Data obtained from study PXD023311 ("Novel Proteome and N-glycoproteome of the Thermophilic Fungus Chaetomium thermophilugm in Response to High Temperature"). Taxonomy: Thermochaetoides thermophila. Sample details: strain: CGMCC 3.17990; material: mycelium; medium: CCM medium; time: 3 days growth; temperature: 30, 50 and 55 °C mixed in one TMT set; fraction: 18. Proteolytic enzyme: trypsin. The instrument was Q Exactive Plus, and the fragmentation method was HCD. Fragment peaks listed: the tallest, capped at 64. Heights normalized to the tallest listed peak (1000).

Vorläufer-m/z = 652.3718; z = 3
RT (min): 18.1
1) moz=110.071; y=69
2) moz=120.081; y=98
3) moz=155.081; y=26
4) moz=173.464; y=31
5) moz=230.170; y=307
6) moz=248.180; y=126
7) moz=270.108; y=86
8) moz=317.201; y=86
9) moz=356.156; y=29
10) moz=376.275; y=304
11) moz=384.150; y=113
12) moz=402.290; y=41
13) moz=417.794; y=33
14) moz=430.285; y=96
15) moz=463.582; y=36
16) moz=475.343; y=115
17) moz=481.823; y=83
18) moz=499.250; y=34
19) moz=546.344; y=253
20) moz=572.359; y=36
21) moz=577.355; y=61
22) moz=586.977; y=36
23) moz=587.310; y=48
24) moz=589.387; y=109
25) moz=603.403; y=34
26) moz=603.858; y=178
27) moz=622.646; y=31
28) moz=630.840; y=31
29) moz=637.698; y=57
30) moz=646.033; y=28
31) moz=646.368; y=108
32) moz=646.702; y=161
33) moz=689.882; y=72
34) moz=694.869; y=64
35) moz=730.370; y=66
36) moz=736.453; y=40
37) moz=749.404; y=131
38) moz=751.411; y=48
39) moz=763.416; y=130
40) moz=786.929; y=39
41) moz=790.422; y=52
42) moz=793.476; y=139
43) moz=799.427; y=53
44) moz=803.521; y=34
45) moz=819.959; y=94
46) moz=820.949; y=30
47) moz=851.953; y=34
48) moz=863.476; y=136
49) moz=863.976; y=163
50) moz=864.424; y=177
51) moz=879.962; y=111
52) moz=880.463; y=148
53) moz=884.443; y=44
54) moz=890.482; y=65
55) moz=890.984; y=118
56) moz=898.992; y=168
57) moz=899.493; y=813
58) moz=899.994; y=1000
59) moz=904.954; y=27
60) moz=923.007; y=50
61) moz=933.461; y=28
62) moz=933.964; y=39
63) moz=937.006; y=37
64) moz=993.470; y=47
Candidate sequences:
  [TMT6plex]-SIFGDDEQTK[TMT6plex]K[TMT6plex] 99%
Mods: a TMT 6/10/11-plex tag on the N-terminus, a TMT 6/10/11-plex tag on K10 and a TMT 6/10/11-plex tag on K11
Theoretical neutral mass: 1954.0980 Da
Error: -2.3 ppm
Matched intensity: 35%
Bonds covered: 8 of 10
Taxon: Chaetomium thermophilum
Neutral mass: 1954.094 Da
Matched peaks: cleaved tag = 230.170 | y1+ = 376.275 | y5++ = 546.344 | y6++ = 603.858 | b6+ = 864.424 | prec-NH3+++ = 646.702 | b5+ = 749.404 | y9++ = 763.416 | prec-H2O+++ = 646.368 | F immonium = 120.081 | b2+ = 430.285 | y10++ = 819.959 | b1+ = 317.201 | y4++ = 481.823 | y8++ = 689.882 | b3+ = 577.355 | b10++ = 790.422 | b7+ = 993.470 | a2+ = 402.290 | y3++ = 417.794